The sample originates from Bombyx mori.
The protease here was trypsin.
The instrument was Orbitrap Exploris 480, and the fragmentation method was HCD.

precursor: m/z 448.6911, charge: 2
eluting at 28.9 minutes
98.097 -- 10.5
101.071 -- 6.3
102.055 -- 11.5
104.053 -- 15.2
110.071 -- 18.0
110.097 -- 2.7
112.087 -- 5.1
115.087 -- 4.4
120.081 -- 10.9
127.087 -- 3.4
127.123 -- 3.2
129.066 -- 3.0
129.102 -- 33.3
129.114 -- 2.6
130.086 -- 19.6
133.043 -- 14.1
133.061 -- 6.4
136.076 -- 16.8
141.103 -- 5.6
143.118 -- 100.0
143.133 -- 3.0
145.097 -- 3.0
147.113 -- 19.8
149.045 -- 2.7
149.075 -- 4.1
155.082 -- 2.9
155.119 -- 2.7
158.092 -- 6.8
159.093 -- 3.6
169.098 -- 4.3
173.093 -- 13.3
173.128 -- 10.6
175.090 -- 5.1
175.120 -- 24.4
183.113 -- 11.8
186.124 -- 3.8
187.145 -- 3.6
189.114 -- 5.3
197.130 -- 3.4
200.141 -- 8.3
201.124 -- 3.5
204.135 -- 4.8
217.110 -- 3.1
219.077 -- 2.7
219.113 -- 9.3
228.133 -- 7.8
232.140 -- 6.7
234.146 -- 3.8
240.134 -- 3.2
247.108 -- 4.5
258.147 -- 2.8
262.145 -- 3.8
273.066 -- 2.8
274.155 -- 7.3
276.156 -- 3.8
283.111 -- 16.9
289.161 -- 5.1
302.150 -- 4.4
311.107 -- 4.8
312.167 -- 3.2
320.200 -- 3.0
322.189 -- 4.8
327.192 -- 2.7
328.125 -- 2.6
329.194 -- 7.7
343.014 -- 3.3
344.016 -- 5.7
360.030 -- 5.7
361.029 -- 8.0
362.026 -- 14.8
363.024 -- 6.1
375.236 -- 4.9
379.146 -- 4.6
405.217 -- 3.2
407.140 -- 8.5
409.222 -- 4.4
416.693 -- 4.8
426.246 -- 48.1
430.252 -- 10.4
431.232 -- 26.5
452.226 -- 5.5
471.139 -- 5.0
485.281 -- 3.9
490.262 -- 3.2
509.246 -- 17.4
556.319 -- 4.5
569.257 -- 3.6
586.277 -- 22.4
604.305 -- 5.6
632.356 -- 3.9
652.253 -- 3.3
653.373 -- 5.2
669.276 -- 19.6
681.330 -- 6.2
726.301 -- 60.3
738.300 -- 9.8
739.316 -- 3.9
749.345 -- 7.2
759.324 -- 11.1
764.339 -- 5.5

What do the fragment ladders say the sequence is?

Precursor m/z 448.6911 at 2+ works out to 895.368 Da neutral mass.

y ions in order from the C-terminus, measured from water plus a proton (19.018):
y1 175.120: +156.102 = R
y2 232.140: +57.020 = G
y3 329.194: +97.054 = P
y4 426.246: +97.052 = P
y5 586.277: +160.031 = C(+57.02)
y6 749.345: +163.068 = Y
Mass difference, last y ion to MH+: 147.03 = M(+15.99)

Reading the b ions from the N-terminus, with a proton (1.007) as the start:
b2 311.107: +310.100 = a gap, perhaps M(+15.99) + Y
b3 471.139: +160.032 = C(+57.02)

The peptide M[Oxidation]YC[Carbamidomethyl]PPGR is the match, with a theoretical mass of 895.368 Da.

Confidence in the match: high
Peaks accounted for: 104.05: imm(M), 112.09: imm(R-NH3), 129.11: imm(R), 133.04: imm(C(cam)), 136.08: imm(Y), 158.09: y1-NH3, 175.12: y1, 232.14: y2, 247.11: b2-CH4SO, 283.11: a2, 311.11: b2, 312.17: y3-NH3, 329.19: y3, 407.14: b3-CH4SO, 409.22: y4-NH3, 416.69: prec-CH4SO(2+), 426.25: y4, 471.14: b3, 569.26: y5-NH3, 586.28: y5, 749.35: y6